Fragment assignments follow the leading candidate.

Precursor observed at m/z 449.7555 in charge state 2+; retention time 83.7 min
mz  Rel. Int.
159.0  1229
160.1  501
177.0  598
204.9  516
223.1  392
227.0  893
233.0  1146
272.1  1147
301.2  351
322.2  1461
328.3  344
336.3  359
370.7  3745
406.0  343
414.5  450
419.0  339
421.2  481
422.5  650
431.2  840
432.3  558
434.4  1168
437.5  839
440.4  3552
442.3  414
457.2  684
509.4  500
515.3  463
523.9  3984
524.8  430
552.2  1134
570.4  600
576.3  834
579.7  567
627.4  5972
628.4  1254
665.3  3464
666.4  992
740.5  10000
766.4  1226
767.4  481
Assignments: 457.2 is y3 +YFK; 570.4 is y4 +I; 627.4 is y5 +G; 740.5 is y6 +L; 370.7 is y6++; 159.0 is b2 +SA; 272.1 is b3 +L; 442.3 is b5 +GI; 301.2 is a4; 440.4 is parent-H2O++; 628.4 is y5 M+1
Hits: {"SALGIYFK": "70%"}
Precursor neutral mass: 897.496 Da

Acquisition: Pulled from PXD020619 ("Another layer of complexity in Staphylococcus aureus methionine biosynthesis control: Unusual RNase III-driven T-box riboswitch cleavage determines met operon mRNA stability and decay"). Taxon: Staphylococcus aureus subsp. aureus str. Newman. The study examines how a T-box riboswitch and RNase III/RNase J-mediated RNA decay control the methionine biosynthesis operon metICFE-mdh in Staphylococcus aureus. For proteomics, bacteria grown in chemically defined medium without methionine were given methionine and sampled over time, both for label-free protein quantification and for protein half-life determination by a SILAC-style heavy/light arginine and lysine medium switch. Glass-bead lysis, TCEP reduction, iodoacetamide alkylation, tryptic in-solution digest, C18 ZipTip desalting; nanoLC (20 cm C18, 180 min acetonitrile gradient) on Orbitrap Elite/Velos Pro, full scan at 60,000 resolution, top-20 CID MS/MS in ion trap. Proteolytic enzyme: trypsin. Fragmented by CID. Fragment m/z values are accurate only to about 0.5.